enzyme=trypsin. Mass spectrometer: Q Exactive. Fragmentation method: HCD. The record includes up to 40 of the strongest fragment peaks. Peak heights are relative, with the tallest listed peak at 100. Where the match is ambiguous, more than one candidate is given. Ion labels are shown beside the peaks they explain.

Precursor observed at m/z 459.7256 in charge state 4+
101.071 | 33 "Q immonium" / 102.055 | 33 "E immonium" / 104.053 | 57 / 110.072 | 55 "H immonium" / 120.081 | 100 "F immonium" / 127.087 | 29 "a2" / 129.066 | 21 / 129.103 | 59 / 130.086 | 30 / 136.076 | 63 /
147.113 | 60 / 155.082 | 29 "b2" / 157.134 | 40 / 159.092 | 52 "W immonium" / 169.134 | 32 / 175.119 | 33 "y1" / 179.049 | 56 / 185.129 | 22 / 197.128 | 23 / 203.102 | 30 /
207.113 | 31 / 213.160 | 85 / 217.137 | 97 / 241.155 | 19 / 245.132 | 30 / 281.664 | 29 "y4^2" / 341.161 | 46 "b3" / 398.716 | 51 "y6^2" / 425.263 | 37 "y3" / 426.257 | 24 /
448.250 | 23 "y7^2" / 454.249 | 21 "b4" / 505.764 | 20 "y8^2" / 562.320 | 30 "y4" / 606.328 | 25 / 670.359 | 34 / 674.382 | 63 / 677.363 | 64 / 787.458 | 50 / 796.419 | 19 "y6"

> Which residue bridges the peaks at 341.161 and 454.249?
The separation is 113.088, consistent with leucine or isoleucine (L/I) at residue mass 113.084.

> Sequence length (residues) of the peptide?
The peptide has 15 residues.

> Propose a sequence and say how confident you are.
GPWLEQDDVSFHHLR [high]